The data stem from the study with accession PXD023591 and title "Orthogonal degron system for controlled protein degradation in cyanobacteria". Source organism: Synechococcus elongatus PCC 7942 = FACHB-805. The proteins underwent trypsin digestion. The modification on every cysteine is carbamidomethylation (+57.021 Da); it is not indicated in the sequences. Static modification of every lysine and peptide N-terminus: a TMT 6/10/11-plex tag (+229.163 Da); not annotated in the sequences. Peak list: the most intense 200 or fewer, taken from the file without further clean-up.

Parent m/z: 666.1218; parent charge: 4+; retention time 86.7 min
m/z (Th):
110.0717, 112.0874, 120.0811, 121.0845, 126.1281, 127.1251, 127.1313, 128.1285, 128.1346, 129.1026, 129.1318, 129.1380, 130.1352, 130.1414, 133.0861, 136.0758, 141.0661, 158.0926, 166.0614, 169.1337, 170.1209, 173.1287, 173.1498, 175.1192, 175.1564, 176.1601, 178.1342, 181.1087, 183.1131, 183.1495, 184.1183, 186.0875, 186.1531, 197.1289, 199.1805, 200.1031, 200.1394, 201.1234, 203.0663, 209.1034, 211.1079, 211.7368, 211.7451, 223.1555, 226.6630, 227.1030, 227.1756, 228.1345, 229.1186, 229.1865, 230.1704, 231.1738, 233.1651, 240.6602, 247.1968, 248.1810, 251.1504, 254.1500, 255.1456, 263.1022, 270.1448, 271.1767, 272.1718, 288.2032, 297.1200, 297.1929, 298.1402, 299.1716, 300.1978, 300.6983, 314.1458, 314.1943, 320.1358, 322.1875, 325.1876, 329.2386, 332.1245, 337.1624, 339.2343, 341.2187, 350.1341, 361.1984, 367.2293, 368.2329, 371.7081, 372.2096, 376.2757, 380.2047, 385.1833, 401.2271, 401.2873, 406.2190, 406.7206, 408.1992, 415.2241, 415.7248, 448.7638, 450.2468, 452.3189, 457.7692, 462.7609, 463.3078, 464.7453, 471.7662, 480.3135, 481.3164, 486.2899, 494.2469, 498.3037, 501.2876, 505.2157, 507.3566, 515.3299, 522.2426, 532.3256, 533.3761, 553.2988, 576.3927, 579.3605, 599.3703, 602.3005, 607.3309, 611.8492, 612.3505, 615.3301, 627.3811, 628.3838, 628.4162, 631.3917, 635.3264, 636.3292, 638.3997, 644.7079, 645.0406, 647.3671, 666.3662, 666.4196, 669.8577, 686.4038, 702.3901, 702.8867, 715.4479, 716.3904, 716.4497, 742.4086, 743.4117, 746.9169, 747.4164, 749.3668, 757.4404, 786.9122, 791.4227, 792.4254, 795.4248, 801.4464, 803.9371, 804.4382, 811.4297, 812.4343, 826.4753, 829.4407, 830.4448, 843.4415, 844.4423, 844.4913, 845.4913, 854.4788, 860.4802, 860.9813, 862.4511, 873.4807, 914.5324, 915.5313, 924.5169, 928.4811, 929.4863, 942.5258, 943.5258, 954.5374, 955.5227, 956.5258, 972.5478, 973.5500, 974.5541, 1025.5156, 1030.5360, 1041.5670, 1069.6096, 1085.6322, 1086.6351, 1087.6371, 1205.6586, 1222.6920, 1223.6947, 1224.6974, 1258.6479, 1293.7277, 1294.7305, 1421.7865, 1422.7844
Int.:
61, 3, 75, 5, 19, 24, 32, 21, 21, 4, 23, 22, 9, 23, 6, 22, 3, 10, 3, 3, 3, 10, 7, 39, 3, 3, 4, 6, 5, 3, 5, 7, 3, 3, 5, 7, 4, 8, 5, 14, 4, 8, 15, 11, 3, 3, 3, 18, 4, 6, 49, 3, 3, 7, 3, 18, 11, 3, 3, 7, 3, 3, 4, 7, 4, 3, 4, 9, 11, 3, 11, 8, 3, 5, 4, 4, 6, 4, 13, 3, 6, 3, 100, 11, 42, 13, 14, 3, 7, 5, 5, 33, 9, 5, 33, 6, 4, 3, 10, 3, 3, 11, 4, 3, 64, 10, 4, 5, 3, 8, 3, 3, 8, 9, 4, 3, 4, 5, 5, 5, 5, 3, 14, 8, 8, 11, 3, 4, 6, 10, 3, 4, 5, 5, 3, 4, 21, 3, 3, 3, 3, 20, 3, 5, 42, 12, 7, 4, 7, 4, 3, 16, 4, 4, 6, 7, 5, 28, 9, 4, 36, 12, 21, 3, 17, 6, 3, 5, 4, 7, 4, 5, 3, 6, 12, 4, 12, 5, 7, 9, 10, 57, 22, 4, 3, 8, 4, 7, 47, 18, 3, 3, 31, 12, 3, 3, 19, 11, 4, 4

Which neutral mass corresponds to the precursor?
First m/z − 1.00728, then × 4: 2660.458 Da.

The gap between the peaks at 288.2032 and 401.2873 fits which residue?
The difference is 113.0841, which corresponds to leucine or isoleucine (L/I), residue mass 113.0841.

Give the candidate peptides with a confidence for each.
  HIFDSLLNAQAHIQESLNILR (0.99)

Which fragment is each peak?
[(110.0717, "immonium H"), (112.0874, "immonium R-NH3"), (120.0811, "immonium F"), (121.0845, "immonium F M+1"), (126.1281, "reporter"), (127.1251, "reporter"), (127.1313, "reporter"), (128.1285, "reporter"), (128.1346, "reporter"), (129.1318, "reporter"), (129.1380, "reporter"), (130.1352, "reporter"), (130.1414, "reporter"), (158.0926, "y1-NH3"), (173.1287, "int SL-CO"), (175.1192, "y1"), (181.1087, "int AH-CO"), (183.1131, "int SL-H2O"), (186.0875, "int NA"), (199.1805, "int LL-CO"), (200.1031, "int AQ"), (200.1394, "int LN-CO"), (201.1234, "int SL"), (203.0663, "int DS"), (209.1034, "int AH"), (223.1555, "int HI-CO"), (227.1756, "int LL"), (228.1345, "int LN"), (230.1704, "intact tag"), (231.1738, "intact tag M+1"), (240.6602, "b2++"), (251.1504, "int HI"), (263.1022, "int FD"), (271.1767, "y2-NH3"), (288.2032, "y2"), (299.1716, "int LNA"), (314.1458, "int NAQ"), (314.1943, "b3++"), (322.1875, "int AHI"), (332.1245, "int FDS-H2O"), (337.1624, "int QAH"), (339.2343, "a1"), (341.2187, "int LLN"), (350.1341, "int FDS"), (367.2293, "b1"), (368.2329, "b1 M+1"), (371.7081, "b4++"), (372.2096, "b4++ M+1"), (385.1833, "int NAQA"), (401.2873, "y3"), (406.2190, "b5-H2O++"), (406.7206, "b5-H2O++ M+1"), (408.1992, "int AQAH"), (415.2241, "b5++"), (415.7248, "b5++ M+1"), (450.2468, "int QAHI"), (452.3189, "a2"), (462.7609, "b6-H2O++"), (471.7662, "b6++"), (480.3135, "b2"), (481.3164, "b2 M+1"), (498.3037, "y4-NH3"), (515.3299, "y4"), (611.8492, "y10++"), (612.3505, "y10++ M+1"), (627.3811, "b3"), (628.3838, "b3 M+1"), (628.4162, "y5"), (647.3671, "y11++"), (702.3901, "y12-H2O++"), (702.8867, "y12-H2O++ M+1"), (715.4479, "y6"), (716.3904, "b17+++"), (716.4497, "y6 M+1"), (742.4086, "b4"), (743.4117, "b4 M+1"), (746.9169, "y13++"), (747.4164, "y13++ M+1"), (795.4248, "y14-NH3++"), (801.4464, "a5"), (803.9371, "y14++"), (804.4382, "y14++ M+1"), (811.4297, "b5-H2O"), (812.4343, "b5-H2O M+1"), (826.4753, "y7-H2O"), (829.4407, "b5"), (830.4448, "b5 M+1"), (844.4913, "y7"), (845.4913, "y7 M+1"), (860.4802, "y15++"), (860.9813, "y15++ M+1"), (914.5324, "a6"), (915.5313, "a6 M+1"), (924.5169, "b6-H2O"), (942.5258, "b6"), (943.5258, "b6 M+1"), (954.5374, "y8-H2O"), (955.5227, "y8-NH3"), (956.5258, "y8-NH3 M+1"), (972.5478, "y8"), (973.5500, "y8 M+1"), (974.5541, "y8 M+2"), (1085.6322, "y9"), (1086.6351, "y9 M+1"), (1087.6371, "y9 M+2"), (1205.6586, "y10-NH3"), (1222.6920, "y10"), (1223.6947, "y10 M+1"), (1224.6974, "y10 M+2"), (1293.7277, "y11"), (1294.7305, "y11 M+1"), (1421.7865, "y12"), (1422.7844, "y12 M+1")]